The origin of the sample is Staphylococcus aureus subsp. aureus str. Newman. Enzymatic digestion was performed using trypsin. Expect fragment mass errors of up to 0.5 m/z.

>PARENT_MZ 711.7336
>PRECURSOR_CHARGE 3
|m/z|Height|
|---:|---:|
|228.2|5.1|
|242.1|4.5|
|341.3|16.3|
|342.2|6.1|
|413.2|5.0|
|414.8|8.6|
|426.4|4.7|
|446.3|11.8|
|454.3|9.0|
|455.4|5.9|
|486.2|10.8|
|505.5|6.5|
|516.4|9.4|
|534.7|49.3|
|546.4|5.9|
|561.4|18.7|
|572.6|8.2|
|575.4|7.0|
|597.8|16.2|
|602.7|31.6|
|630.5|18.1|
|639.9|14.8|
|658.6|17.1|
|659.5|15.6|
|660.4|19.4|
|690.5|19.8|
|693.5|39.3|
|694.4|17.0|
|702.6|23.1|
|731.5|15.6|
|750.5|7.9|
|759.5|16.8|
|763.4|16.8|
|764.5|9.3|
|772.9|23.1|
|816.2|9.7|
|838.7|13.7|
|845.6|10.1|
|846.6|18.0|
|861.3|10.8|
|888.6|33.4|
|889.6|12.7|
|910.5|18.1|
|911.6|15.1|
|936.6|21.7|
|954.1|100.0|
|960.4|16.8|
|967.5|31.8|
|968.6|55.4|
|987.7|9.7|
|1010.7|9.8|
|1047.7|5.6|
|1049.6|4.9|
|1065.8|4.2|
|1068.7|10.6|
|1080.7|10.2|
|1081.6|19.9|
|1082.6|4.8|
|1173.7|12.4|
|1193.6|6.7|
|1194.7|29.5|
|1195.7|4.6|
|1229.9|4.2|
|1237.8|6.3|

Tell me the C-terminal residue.
R, that is, arginine.

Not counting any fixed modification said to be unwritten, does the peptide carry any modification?
Yes, as follows: a heavy SILAC label on K9 and a heavy SILAC label on R19.

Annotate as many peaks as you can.
242.1 = y2+ +GR(+10), 341.3 = y3+ +V, 486.2 = y9++, 1068.7 = y10+ +P, 534.7 = y10++, 602.7 = y11++ +K(+8), 772.9 = y14++ +LNI, 846.6 = y15++ +F, 910.5 = y16++ +Q, 954.1 = y17++ +S, 1010.7 = y18++ +L, 702.6 = b6+, 1065.8 = b9+ +NIK(+8), 630.5 = b11++ +PP, 1047.7 = b9-H2O+

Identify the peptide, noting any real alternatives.
ILSQFLNIK(+8)PPSVSEMVGR(+10) - very strong, 99%

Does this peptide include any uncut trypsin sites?
There are none.